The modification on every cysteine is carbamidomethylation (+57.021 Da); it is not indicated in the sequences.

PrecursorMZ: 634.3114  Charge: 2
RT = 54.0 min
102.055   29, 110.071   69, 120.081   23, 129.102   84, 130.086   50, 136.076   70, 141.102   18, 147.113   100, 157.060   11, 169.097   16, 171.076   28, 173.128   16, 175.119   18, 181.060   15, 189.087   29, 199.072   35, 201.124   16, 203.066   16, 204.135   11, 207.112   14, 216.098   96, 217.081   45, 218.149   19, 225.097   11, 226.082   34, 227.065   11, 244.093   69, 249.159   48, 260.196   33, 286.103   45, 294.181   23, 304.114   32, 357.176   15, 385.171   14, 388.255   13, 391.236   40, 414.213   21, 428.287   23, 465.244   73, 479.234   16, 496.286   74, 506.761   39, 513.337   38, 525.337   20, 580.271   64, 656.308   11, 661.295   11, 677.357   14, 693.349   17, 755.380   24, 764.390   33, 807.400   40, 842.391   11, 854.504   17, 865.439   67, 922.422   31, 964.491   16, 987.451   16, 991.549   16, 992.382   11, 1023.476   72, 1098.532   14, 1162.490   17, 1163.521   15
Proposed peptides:
1) SDTVTSASQPFK (0.99)
Modifications: none; Formula: C54H86N14O21; Monoisotopic mass: 1266.6092 Da; Mass error: -0.7 ppm; Bonds covered: 8 of 11; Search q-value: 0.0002
Annotation:
ion	m/z
F immonium	120.08
y1-H2O+	129.10
y1-NH3+	130.09
y1+	147.11
b2+	203.07
b3-H2O+	286.10
y2+	294.18
b3+	304.11
b4-H2O+	385.17
y3+	391.24
y6+	677.36
y7+	764.39
y8+	865.44

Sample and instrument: The protease here was trypsin. Fragmentation was done with HCD.